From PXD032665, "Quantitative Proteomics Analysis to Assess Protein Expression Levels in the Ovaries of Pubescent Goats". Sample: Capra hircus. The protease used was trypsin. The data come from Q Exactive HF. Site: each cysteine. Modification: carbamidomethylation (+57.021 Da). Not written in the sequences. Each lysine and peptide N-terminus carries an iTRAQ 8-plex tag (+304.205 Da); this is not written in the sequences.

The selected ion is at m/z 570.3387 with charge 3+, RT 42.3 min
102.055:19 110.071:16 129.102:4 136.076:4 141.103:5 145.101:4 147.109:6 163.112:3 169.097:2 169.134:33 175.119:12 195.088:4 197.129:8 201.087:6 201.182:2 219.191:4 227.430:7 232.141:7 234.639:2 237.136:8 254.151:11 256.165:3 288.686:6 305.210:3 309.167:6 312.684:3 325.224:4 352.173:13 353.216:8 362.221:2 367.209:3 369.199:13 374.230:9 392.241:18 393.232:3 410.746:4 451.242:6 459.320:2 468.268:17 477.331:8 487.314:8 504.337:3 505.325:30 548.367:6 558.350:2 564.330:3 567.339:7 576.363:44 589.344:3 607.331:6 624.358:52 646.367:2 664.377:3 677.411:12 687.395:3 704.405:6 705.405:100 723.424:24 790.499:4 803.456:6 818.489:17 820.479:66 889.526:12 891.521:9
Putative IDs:
1. SLAELAPVGVVHGR (confidence 99%)
Elemental formula: C69[13C]7H129N22[15N]O21; Precursor error: +0.2 ppm; Share of listed intensity explained: 89%; Backbone bonds with an ion: 13 of 13; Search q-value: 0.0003
Interpreted peaks:
102.055 19 immonium E
110.071 16 immonium H
129.102 4 none
136.076 4 none
141.103 5 int AP-CO
145.101 4 none
147.109 6 none
163.112 3 none
169.097 2 int AP
169.134 33 int PV-CO
175.119 12 y1
195.088 4 int HG
197.129 8 int PV
201.087 6 int AE
201.182 2 none
219.191 4 none
227.430 7 none
232.141 7 y2
234.639 2 y4++
237.136 8 int VH
254.151 11 int PVG
256.165 3 int VGV
288.686 6 none
305.210 3 intact tag
309.167 6 none
312.684 3 y6++
325.224 4 none
352.173 13 y3-NH3
353.216 8 int PVGV
362.221 2 y7++
367.209 3 none
369.199 13 y3
374.230 9 none
392.241 18 b1
393.232 3 none
410.746 4 y8++
451.242 6 y4-NH3
459.320 2 none
468.268 17 y4
477.331 8 a2
487.314 8 b2-H2O
504.337 3 none
505.325 30 b2
548.367 6 a3
558.350 2 b3-H2O
564.330 3 precursor-H2O+++
567.339 7 y5
576.363 44 b3
589.344 3 int PVGVVH
607.331 6 y6-NH3
624.358 52 y6
646.367 2 none
664.377 3 none
677.411 12 a4
687.395 3 b4-H2O
704.405 6 none
705.405 100 b4
723.424 24 y7
790.499 4 a5
803.456 6 y8-NH3
818.489 17 b5
820.479 66 y8
889.526 12 b6
891.521 9 y9